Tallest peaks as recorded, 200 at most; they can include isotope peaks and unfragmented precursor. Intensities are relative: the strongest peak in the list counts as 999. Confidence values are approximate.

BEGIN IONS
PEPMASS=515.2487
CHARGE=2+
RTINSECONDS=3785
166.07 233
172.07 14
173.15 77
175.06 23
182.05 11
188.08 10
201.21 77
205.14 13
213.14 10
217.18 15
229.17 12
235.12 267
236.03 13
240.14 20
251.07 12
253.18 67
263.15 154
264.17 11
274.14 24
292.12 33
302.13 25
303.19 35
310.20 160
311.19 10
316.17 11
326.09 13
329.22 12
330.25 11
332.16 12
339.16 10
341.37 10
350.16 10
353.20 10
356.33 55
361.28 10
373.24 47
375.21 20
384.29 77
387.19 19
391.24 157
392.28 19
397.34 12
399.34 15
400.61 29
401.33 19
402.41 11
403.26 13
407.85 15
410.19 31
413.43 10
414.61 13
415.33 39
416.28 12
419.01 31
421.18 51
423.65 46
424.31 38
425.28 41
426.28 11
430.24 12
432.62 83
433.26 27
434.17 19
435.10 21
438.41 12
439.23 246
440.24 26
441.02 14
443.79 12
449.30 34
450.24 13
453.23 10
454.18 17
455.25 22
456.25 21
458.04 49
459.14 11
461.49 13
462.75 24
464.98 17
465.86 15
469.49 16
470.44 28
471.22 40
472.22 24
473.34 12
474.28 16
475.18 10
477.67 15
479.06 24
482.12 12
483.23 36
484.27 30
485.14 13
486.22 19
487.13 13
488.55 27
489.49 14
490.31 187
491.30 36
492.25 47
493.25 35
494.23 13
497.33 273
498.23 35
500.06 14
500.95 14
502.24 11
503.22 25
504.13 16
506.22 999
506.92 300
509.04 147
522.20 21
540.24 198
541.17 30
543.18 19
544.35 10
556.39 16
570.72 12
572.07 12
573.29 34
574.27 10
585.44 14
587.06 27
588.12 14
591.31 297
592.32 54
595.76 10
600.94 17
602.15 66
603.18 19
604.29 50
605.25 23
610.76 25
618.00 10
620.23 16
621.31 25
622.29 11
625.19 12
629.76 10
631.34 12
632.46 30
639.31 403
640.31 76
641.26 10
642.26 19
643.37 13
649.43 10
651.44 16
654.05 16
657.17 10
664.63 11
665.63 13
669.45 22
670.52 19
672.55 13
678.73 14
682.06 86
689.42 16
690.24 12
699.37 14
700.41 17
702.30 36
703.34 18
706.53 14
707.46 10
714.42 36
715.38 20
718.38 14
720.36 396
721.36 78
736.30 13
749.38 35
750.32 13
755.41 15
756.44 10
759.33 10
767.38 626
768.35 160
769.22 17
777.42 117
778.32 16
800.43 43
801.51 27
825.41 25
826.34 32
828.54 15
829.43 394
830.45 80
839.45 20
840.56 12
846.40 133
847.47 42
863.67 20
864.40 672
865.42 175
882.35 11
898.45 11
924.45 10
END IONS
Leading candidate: DFKVTEGSF
ID confidence: confident
Modifications: none; Intensity explained: 58%; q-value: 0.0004; From protein: Rab GDP dissociation inhibitor beta (GDI2, P50395); Location: 101-109; Organism: Homo sapiens; Order not fixed by the main ion series: D1-F2
Matched peaks: y1 166.07 | a2 or y2-H2O 235.12 | y2 253.18 | b2 263.15 | y3-H2O 292.12 | y3 310.20 | b3-H2O 373.24 | b3 391.24 | b3+i 392.28 | y4-H2O 421.18 | y4 439.23 | y4+i 440.24 | b4 490.31 | b4+i 491.30 | p-H2O²⁺ 506.22 | y5-H2O 522.20 | y5 540.24 | y5+i 541.17 | b5-H2O 573.29 | b5 591.31 | b5+i 592.32 | y6-H2O 621.31 | y6-H2O+i 622.29 | y6 639.31 | y6+i 640.31 | b6 720.36 | b6+i 721.36 | y7 767.38 | y7+i 768.35 | b7 777.42 | b7+i 778.32 | b8-H2O 846.40 | b8 864.40 | b8+i 865.42

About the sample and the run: Species sampled: Homo sapiens. Conditions of this sample: method: Orbitrap Fusion Lumos, chymotrypsin digest, CID. enzyme=chymotrypsin. The peptide ions were fragmented by CID. The fragment scans are low resolution (about ±0.5 m/z).